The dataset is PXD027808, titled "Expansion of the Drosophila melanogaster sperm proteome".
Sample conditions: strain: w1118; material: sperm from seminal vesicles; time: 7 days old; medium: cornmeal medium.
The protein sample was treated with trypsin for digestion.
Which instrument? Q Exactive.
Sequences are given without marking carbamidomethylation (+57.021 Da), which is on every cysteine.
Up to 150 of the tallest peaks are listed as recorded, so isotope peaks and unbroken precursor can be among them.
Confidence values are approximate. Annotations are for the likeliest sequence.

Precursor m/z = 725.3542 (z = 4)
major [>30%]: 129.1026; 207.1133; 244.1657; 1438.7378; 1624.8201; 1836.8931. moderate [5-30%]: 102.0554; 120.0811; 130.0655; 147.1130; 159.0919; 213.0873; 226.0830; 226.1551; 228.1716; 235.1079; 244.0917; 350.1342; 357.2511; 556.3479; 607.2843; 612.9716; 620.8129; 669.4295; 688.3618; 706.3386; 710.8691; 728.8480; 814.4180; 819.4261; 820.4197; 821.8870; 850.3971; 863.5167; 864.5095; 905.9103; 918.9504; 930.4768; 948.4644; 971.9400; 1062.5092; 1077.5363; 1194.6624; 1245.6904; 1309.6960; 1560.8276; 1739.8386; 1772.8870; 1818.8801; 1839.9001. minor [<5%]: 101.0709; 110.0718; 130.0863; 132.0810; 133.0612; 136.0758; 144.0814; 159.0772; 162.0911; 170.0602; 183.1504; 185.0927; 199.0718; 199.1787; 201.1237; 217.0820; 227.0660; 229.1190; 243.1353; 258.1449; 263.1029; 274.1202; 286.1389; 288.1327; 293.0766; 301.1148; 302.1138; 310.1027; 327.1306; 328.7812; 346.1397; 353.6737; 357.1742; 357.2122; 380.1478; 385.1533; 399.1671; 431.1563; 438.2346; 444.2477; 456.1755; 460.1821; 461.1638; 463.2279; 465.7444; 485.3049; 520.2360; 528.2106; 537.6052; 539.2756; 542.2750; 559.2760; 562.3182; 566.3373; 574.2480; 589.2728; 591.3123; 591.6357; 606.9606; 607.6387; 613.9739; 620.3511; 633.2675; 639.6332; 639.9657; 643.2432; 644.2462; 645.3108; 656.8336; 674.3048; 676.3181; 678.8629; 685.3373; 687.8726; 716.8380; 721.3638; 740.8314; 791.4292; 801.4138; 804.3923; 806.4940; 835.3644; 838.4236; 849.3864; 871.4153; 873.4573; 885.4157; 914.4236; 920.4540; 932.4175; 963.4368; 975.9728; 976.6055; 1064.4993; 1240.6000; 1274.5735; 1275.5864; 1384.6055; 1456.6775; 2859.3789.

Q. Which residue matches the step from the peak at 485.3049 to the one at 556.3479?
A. The peaks are 71.0430 apart, matching alanine (A) with residue mass 71.0371.

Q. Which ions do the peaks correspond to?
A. 101.0709: imm(Q), 102.0554: imm(E), 110.0718: imm(H), 120.0811: imm(F), 129.1026: y1-H2O, 130.0863: y1-NH3, 147.1130: y1, 159.0919: imm(W), 185.0927: int PD-CO, 199.0718: int ES-H2O, 201.1237: int DI-CO, 213.0873: int PD, 217.0820: int ES, 226.0830: int EN-H2O, 226.1551: y2-H2O, 228.1716: b2, 229.1190: int DI, 243.1353: int IE, 244.0917: int EN, 244.1657: y2, 258.1449: int KE, 263.1029: int FD, 274.1202: int DW-CO, 302.1138: int DW, 327.1306: int NPD, 353.6737: b6^2, 357.1742: int IEN, 357.2122: b3, 357.2511: y3, 399.1671: int PDW, 431.1563: int DWE, 444.2477: b4, 456.1755: int ENPD, 485.3049: y4, 528.2106: int PDWE, 542.2750: y14^3, 556.3479: y5, 562.3182: y10^2, 591.3123: b5, 612.9716: y16^3, 669.4295: y6, 706.3386: b6, 710.8691: y13-H2O^2, 791.4292: a7, 801.4138: b7-H2O, 804.3923: y14-NH3^2, 806.4940: y7, 819.4261: b7, 863.5167: y8, 918.9504: y16^2, 948.4644: b8, 975.9728: y17^2, 976.6055: y9, 1062.5092: b9, 1194.6624: y11, 1245.6904: y12-CH4SO, 1274.5735: b11, 1275.5864: b11 iso1, 1309.6960: y12, 1438.7378: y13, 1624.8201: y14, 1739.8386: y15, 1772.8870: y16-CH4SO, 1818.8801: y16-H2O, 1836.8931: y16

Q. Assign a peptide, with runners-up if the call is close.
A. VKESFDIENPDWEDAM[+15.9949]LGHIAQLPK
Posterior probability: 99%
Likely also present: SFDQGWSEYFGGQHLYQK (3+, m/z 726.33): 235.1079: b2, 350.1342: b3, 438.2346: y3, 873.4573: y7, 930.4768: y8, 1456.6775: y12